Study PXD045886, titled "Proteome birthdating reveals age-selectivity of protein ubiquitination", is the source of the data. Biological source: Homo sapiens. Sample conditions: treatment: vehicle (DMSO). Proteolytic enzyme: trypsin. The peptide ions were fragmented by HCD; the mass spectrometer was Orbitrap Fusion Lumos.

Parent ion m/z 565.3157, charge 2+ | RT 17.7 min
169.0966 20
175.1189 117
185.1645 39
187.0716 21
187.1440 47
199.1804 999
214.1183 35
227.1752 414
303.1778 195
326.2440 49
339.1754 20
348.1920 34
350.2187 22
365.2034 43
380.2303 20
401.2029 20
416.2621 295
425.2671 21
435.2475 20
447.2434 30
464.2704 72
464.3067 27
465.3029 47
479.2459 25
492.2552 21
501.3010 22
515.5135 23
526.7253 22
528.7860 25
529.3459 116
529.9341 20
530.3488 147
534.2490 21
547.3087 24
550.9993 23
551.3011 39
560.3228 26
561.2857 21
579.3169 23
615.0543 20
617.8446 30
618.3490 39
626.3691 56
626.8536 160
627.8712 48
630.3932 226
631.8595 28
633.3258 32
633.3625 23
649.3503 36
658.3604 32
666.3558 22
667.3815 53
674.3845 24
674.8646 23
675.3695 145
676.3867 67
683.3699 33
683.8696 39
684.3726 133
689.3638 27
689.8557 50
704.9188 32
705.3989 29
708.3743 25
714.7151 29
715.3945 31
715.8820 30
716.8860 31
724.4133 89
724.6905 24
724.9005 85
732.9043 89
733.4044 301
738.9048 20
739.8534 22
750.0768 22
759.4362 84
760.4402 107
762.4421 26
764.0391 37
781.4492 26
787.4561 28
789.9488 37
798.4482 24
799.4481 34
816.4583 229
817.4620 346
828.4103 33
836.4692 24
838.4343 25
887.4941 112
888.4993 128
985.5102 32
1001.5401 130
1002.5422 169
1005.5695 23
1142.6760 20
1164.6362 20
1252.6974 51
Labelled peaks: 175.12 -> y_1, 303.18 -> y_2, 401.20 -> GETL internal, 416.26 -> y_3, 435.25 -> y_8-H2O++, 529.35 -> y_4, 630.39 -> y_5, 759.44 -> y_6, 798.45 -> y_7-H2O, 816.46 -> y_7, 887.49 -> y_8, 1001.54 -> y_9
Assignment: KNAGETLLQR, 0.90
Molecular formula: C47H84N16O16 | Monoisotopic mass: 1128.6251 Da | Precursor mass error: -7.3 ppm | Intensity explained: 22% | Bonds covered: 9 of 9 | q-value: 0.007 | Cleavage: one end was not made by the enzyme | Stretches of unproven order: none